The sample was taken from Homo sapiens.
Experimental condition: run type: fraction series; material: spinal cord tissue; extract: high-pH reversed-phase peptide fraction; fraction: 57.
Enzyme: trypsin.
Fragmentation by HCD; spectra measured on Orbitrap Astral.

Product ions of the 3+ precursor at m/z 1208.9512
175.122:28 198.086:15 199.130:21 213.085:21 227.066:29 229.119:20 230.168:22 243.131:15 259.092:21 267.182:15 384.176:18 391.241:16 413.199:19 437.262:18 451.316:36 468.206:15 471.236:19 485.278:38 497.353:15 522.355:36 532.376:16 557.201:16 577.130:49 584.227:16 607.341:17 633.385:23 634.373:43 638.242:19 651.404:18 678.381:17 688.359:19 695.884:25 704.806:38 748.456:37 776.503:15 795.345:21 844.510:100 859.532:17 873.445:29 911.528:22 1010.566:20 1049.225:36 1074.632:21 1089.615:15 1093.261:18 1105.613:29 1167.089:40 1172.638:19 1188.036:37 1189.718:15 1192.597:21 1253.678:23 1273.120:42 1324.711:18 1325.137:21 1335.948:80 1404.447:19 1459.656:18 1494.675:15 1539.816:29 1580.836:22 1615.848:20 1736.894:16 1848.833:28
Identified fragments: 451.316 [y1] | 522.355 [y2] | 651.404 [y3] | 748.456 [y4] | 1105.613 [y7] | 634.373 [b3] | 844.510 [b5] | 1172.638 [b9] | 633.385 [y3-H2O] | 1010.566 [b7-H2O]
Ranking:
  [TMTpro]-SLEPLPSSGPDFGGLGEEAEFVEVEPEAK[TMTpro], 90%
Elemental formula: C150[13C]14H252N32[15N]4O55
Calculated monoisotopic mass: 3623.8380 Da
Bond coverage: 8 of 28
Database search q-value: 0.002
Protein's organism: Homo sapiens